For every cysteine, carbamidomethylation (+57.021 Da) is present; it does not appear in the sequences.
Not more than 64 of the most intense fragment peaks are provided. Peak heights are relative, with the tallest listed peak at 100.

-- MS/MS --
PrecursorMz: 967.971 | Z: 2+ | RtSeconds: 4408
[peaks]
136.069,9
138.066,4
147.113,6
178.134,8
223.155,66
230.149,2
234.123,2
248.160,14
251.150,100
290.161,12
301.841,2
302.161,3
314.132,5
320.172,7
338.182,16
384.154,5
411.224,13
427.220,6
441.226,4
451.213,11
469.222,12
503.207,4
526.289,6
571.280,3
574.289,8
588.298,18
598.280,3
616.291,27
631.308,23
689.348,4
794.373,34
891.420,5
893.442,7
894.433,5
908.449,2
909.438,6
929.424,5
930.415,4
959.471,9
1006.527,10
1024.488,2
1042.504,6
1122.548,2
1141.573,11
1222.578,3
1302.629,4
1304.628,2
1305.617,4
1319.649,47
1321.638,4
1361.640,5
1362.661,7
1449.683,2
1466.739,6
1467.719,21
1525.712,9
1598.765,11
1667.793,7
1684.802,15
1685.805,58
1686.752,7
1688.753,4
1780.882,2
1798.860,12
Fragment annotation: 147.113 (y1) | 248.160 (y2) | 411.224 (y3) | 574.289 (y4) | 631.308 (y5) | 794.373 (y6) | 893.442 (y7) | 1006.527 (y8) | 1319.649 (y11) | 1684.802 (y14) | 251.150 (b2) | 338.182 (b3) | 469.222 (b4) | 616.291 (b5) | 929.424 (b8) | 1042.504 (b9) | 1141.573 (b10) | 1304.628 (b11) | 1361.640 (b12) | 230.149 (y2-H2O) | 1302.629 (y11-NH3) | 1449.683 (y12-NH3) | 320.172 (b3-H2O) | 451.213 (b4-H2O) | 598.280 (b5-H2O) | 1024.488 (b9-H2O) | 223.155 (a2) | 441.226 (a4) | 588.298 (a5) | 384.154 (internal YGY) | 427.220 (internal PTDL) | 526.289 (internal PTDLV) | 689.348 (internal PTDLVY)
Ranked matches:
#1 HLSMFPTDLVYGYYTK, probability 99%
Calculated mass: 1933.9284 Da
Matched intensity: 68%
Cleavages seen: 12 of 15
Protein match: Acetyl-CoA hydrolase (SMACR_09176, A0A8S8ZFY2)
Location: 121-136
Residues the ladder does not order: H1-L2, P6-D8

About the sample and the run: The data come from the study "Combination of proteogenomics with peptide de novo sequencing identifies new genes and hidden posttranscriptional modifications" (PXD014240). Biological source: Sordaria macrospora. Conditions of this sample: strain: R19027 (wild type); genotype: wild type; genome: PRJNA391581; material: mycelium; time: 7 days; medium: BMM liquid medium; method: trypsin digestion, pH 8. The digesting enzyme was trypsin.